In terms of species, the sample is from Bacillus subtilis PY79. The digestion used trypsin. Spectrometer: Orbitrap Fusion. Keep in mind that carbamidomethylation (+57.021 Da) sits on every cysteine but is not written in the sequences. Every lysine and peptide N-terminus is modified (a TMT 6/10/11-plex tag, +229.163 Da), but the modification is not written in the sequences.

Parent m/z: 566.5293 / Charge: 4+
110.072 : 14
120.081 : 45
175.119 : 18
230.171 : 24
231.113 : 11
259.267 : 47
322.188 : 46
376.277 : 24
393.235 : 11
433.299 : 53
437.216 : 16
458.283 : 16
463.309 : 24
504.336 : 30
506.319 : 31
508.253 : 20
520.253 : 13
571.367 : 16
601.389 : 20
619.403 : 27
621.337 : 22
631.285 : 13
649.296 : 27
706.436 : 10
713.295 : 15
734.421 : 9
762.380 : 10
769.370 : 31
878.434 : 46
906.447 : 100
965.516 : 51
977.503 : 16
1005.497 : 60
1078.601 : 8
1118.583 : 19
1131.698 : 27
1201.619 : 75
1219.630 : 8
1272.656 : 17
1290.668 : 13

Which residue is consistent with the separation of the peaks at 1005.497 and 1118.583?
Between the peaks lies a gap of 113.086, matching leucine or isoleucine (L/I), for which the residue mass is 113.084.

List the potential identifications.
DHTADHVITAFIEM(ox)FDR
Posterior probability: 0.98

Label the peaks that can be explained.
110.07: imm(H), 120.08: imm(F), 175.12: y1, 230.17: tag ion, 437.22: y3, 520.25: y4-CH4SO, 649.30: y5-CH4SO, 713.30: y5, 762.38: y6-CH4SO, 769.37: b5, 977.50: a7, 1005.50: b7, 1118.58: b8, 1201.62: b9-H2O, 1219.63: b9, 1272.66: b10-H2O, 1290.67: b10

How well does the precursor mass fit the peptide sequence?
The deviation from the calculated m/z of 566.5308 is -2.7 ppm.

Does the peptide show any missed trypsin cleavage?
No missed cleavages.

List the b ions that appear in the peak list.
b5, b7, b8, b9 and b10.

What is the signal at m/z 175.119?
Peak m/z 175.119 -> y1: the last residue (R), charge 1+.